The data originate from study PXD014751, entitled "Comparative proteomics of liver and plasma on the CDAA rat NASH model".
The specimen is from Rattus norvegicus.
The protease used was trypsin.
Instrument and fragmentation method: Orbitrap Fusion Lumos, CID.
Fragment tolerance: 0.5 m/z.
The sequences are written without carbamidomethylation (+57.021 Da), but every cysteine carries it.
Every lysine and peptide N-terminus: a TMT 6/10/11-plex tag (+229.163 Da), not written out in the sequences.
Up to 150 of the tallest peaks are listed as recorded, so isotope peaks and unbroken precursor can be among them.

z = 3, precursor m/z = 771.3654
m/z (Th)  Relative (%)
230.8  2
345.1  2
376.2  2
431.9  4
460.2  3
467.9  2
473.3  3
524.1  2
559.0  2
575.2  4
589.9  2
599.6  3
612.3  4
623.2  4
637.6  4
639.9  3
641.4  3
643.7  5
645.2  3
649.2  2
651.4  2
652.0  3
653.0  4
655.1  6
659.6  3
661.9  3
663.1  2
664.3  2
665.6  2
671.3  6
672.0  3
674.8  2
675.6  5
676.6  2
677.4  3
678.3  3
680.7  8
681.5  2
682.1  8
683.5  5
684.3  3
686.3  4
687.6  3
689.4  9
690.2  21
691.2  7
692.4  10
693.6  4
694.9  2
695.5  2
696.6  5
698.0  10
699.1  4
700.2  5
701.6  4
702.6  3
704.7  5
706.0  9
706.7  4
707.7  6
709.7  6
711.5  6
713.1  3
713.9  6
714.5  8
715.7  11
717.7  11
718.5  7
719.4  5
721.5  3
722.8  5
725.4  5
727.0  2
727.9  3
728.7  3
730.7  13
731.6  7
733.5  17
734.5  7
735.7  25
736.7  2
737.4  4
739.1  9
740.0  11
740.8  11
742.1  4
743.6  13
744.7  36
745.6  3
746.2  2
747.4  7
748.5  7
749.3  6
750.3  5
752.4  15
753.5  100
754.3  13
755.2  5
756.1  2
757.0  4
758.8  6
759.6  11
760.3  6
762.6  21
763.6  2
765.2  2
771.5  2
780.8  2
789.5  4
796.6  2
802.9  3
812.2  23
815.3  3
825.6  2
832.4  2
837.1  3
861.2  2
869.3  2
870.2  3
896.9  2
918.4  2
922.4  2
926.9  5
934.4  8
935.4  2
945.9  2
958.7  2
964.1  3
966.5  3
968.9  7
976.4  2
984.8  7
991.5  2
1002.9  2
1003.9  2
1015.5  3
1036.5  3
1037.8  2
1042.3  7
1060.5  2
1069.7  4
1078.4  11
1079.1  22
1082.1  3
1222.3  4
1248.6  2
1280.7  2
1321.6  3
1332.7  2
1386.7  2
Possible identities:
1. DDDDEDEEEEKEK [leaning, 75%]
Precursor neutral mass: 2311.074 Da
Peaks accounted for: 376.2 is y1, 812.2 is y9^2+, 460.2 is b2, 575.2 is b3, 690.2 is b4, 934.4 is b6, 1321.6 is b9, 691.2 is b4 iso1, 935.4 is b6 iso1